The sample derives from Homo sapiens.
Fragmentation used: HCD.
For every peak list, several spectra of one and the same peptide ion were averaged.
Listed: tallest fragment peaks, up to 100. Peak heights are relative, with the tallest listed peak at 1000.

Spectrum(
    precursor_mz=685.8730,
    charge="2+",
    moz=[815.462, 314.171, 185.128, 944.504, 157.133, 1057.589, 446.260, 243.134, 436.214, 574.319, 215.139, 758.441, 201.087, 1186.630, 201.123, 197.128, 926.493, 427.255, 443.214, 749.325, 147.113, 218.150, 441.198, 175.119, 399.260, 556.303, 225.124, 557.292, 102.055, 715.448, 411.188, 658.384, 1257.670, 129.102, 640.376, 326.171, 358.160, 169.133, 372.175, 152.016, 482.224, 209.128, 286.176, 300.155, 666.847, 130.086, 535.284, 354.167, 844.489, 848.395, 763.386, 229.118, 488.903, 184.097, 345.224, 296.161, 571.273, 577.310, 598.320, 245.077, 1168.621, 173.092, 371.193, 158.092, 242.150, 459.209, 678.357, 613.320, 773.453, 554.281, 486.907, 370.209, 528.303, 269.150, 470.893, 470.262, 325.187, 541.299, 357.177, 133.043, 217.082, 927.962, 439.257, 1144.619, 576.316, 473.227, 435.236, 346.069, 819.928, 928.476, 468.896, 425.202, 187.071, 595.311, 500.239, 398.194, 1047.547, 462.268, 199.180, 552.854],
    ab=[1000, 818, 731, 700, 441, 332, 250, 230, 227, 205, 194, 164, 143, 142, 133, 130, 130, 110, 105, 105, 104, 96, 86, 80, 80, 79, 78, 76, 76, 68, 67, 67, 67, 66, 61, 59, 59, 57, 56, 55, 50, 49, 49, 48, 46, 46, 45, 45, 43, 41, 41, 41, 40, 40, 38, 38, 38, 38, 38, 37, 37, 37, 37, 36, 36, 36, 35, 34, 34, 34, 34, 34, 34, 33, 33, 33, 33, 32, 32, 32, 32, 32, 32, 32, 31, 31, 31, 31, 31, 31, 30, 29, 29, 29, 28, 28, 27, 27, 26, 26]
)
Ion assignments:
175.119 y1 +R
345.224 y3 +VA
758.441 y6 +REQ
815.462 y7 +G
944.504 y8 +E
1057.589 y9 +L
1186.630 y10 +E
1257.670 y11 +A
185.128 b2 +LA
314.171 b3 +E
427.255 b4 +L
556.303 b5 +E
613.320 b6 +G
158.092 y1-NH3
371.193 y6-NH3++
926.493 y8-H2O
1168.621 y10-H2O
296.161 b3-H2O
595.311 b6-H2O
554.281 b10-H2O++
157.133 a2
286.176 a3
399.260 a4
528.303 a5
173.092 int(AE-CO)
187.071 int(EG)
201.087 int(AE)
215.139 int(EL-CO)
225.124 int(EL-H2O)
243.134 int(EL)
300.155 int(LEG)
354.167 int(ELE-H2O)
357.177 int(EQV)
372.175 int(ELE)
443.214 int(AELE)
102.055 immonium E
Candidate peptides:
  LAELEGREQVAR [secure, 99%]
PTMs: none; Chemical formula: C57H99N19O20; Calculated mass: 1369.7314 Da; Explained intensity: 64%; Cleavages seen: 8 of 11; Protein match: E3 ubiquitin-protein ligase TRIM56 (TRIM56, Q9BRZ2); Location: 292-303; Organism: Homo sapiens; Residues whose order the peaks leave open: R7-Q9, V10-A11